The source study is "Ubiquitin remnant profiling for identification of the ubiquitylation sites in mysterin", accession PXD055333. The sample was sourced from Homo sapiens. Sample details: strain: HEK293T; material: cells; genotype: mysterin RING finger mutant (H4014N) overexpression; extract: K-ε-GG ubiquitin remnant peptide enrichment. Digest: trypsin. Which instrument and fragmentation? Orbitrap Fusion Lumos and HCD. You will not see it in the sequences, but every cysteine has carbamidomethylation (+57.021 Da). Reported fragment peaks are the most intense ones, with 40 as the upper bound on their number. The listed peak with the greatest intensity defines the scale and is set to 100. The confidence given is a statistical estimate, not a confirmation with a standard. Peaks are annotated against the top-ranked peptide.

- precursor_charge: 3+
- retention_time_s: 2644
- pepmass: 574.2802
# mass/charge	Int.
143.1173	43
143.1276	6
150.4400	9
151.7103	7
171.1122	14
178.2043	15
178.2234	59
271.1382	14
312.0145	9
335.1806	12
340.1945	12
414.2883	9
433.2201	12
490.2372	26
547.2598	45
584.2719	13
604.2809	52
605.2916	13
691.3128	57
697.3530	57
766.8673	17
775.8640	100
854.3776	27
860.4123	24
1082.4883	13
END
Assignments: 433.2201 y5+ | 490.2372 y6+ | 547.2598 y7+ | 604.2809 y8+ | 691.3128 y9+ | 854.3776 y10+ | 1082.4883 y12+ | 775.8640 y15++ | 171.1122 b2+ | 143.1173 a2+ | 584.2719 internal PK(gg)ED | 697.3530 internal PK(gg)EDI | 860.4123 internal PK(gg)EDIY
Putative peptide: AVPK(gg)EDIYSGGGGGGSR 99%
PTMs: a diglycine remnant of ubiquitin on K4; Formula: C71H113N23O27; Calculated mass: 1719.8176 Da; Matched intensity: 73%; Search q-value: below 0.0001; Source protein: Heterogeneous nuclear ribonucleoprotein A0 (HNRNPA0, Q13151); Position in protein: 173-189; Protein's organism: Homo sapiens; Measured neutral mass: 1719.819 Da